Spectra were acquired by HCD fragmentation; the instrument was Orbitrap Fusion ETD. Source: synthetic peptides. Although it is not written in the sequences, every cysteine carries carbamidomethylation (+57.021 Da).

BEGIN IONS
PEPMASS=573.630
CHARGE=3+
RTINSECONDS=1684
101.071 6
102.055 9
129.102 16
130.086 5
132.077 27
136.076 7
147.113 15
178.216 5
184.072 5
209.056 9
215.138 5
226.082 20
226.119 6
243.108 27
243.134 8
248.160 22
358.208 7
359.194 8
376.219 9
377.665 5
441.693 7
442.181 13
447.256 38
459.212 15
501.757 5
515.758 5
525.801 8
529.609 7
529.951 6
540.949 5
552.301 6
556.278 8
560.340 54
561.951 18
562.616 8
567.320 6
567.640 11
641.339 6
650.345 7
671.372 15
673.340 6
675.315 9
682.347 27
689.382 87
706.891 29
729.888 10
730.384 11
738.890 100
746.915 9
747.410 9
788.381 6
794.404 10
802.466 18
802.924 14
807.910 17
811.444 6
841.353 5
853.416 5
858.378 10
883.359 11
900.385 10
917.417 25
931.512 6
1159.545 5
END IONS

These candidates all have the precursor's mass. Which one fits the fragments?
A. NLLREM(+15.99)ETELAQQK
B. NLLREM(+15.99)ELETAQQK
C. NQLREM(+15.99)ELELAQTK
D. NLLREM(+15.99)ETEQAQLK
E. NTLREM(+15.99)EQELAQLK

Answer: C
Matched b and y ions: 2 for A, 2 for B, 18 for C, 2 for D and 2 for E.

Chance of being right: 0.99
Identified fragments: y1 = 147.113, y2 = 248.160, y3 = 376.219, y4 = 447.256, y5 = 560.340, y6 = 689.382, y7 = 802.466, y8 = 931.512, y11++ = 682.347, y12++ = 738.890, y13++ = 802.924, b2 = 243.108, b5 = 641.339, b6 = 788.381, b7 = 917.417, b7++ = 459.212, b8++ = 515.758, b9 = 1159.545, y1-H2O = 129.102, y1-NH3 = 130.086, y3-H2O = 358.208, y3-NH3 = 359.194, y6-H2O = 671.372, y11-CH4SO++ = 650.345, y11-H2O++ = 673.340, y12-CH4SO++ = 706.891, y12-H2O++ = 729.888, y12-NH3++ = 730.384, y13-NH3++ = 794.404, b2-NH3 = 226.082, b7-CH4SO = 853.416, b7-NH3 = 900.385, parent-CH4SO+++ = 552.301, int(EL-CO) = 215.138, int(EL) = 243.134, imm. Q = 101.071, imm. E = 102.055